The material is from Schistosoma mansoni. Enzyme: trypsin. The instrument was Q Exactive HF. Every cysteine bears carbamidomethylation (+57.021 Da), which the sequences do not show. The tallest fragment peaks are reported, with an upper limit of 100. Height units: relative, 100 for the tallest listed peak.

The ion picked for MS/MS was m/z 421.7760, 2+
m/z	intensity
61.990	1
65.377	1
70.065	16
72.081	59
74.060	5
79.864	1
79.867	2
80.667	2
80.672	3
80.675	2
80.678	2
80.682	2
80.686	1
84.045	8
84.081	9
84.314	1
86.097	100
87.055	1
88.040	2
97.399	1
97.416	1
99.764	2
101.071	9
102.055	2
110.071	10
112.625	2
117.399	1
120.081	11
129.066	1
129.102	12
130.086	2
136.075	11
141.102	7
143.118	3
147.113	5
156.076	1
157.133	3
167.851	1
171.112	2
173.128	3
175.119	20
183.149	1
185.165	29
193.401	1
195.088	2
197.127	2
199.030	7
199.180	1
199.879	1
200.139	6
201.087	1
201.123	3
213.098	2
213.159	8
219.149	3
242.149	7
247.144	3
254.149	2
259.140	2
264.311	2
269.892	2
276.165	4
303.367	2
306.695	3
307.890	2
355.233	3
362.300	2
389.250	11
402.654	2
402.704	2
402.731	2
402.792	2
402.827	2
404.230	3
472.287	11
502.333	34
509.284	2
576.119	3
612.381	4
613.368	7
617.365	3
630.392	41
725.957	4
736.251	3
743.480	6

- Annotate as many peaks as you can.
  72.08 imm(V), 74.06 imm(T), 84.05 imm(Q-NH3), 86.10 imm(L/I), 101.07 imm(Q), 175.12 y1+, 185.17 a2+, 213.16 b2+, 242.15 internal-LQ, 259.14 y2-NH3+, 276.17 y2+, 306.70 y5-H2O++, 355.23 internal-LQL, 389.25 y3+, 502.33 y4+, 612.38 y5-H2O+, 613.37 y5-NH3+, 630.39 y5+, 743.48 y6+

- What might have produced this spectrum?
  VLQLITR
Match probability: 99%